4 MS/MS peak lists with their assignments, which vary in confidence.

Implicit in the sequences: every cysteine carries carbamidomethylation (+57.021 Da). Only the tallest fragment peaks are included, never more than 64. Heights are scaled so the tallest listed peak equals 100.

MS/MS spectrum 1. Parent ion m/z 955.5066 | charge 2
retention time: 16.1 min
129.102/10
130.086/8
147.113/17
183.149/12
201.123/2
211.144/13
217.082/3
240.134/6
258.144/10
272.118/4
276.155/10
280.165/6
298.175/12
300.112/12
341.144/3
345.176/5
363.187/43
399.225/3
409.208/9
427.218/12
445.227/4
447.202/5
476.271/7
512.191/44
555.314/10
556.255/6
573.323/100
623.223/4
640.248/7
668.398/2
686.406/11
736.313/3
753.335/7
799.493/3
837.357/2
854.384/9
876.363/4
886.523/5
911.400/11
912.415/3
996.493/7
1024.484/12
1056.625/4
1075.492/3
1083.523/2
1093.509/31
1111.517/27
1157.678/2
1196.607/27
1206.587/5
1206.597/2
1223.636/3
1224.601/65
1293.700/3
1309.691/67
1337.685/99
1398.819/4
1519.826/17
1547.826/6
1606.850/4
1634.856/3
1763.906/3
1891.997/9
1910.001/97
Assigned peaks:
y1: 147.113
y2: 276.155
y3: 363.187
y4: 476.271
b3: 258.144
b4: 345.176
b15: 1547.826
b16: 1634.856
b17: 1763.906
y1-18: 129.102
y1-17: 130.086
b3-18: 240.134
a15: 1519.826
a16: 1606.850
p: 1910.001
Candidate sequences:
- TGVSLNIPAPQPVCISEK 0.40
- anything else 0.60

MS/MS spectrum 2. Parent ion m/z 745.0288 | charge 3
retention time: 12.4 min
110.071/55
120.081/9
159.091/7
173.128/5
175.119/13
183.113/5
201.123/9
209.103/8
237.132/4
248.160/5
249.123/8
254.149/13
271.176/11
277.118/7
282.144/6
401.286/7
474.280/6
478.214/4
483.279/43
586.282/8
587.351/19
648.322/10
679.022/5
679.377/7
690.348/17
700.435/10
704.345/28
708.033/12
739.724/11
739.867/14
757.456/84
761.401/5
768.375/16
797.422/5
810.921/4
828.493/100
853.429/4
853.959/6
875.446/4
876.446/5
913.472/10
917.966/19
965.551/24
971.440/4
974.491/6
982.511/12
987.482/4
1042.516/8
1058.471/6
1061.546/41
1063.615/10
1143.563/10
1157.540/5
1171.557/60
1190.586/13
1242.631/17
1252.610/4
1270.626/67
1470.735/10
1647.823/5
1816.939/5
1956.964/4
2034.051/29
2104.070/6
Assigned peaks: no ion series assigned
Candidate sequences: no reliable match

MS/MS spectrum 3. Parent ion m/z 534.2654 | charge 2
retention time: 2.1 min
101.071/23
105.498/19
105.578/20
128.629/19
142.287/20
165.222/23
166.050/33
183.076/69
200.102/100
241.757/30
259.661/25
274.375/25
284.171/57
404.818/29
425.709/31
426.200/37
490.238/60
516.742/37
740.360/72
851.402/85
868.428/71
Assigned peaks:
y2: 284.171
y6: 740.360
y7: 868.428
b2: 200.102
y7-17: 851.402
y7-18^2+: 425.709
y7-17^2+: 426.200
y8-17^2+: 490.238
b2-17: 183.076
immonium Q: 101.071
Candidate sequences:
- AQQNNVEHK 0.75
- anything else 0.25

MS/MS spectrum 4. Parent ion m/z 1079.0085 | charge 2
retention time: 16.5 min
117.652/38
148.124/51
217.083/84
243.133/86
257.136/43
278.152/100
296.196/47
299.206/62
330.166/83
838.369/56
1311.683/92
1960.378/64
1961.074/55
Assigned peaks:
y2: 278.152
b2: 217.083
b3: 330.166
Candidate sequences:
- TDLEMQIESLNEELAYMK 0.55
- anything else 0.45

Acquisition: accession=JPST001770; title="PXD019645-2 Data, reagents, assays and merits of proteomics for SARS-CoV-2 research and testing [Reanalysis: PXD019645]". For digestion, trypsin was used. Spectra were acquired on Orbitrap Fusion Lumos.